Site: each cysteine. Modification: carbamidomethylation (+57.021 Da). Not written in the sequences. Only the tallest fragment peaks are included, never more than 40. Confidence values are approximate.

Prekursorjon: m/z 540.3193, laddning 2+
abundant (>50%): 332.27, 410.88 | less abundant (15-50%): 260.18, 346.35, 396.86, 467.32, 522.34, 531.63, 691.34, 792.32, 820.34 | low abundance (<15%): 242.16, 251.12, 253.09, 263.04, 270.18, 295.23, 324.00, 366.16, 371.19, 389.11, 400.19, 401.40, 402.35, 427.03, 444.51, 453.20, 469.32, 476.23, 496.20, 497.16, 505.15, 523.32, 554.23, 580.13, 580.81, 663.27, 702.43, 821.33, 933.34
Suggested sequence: LRINGHELK (very high, 99%)
Molecular formula: C47H82N16O13
Monoisotopic mass: 1078.6247 Da
Explained intensity: 68%
Bonds covered: 5 of 8
Species: Bacillus subtilis
Precursor neutral mass: 1078.624 Da
Assignments: 260.18 y2+ +LK, 389.11 y3+ +E, 270.18 b2+ +LR, 554.23 b5+ +ING, 691.34 b6+ +H, 346.35 b6++, 820.34 b7+ +E, 410.88 b7++, 933.34 b8+ +L, 467.32 b8++, 371.19 y3-H2O+, 396.86 y7-H2O++, 253.09 b2-NH3+, 366.16 b3-NH3+, 469.32 a4+, 663.27 a6+, 792.32 y7-H2O+ or a7+, 531.63 p-H2O++, 821.33 b7+ 13C

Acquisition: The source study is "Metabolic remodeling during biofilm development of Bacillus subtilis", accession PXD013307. The sample under study is from Bacillus subtilis subsp. subtilis NCIB 3610 = ATCC 6051 = DSM 10. Experimental condition: strain: NCIB 3610; material: pellicle biofilm cells; time: 28 h. The protease here was trypsin. Fragmentation type: HCD. The fragment scans are low resolution (about ±0.5 m/z).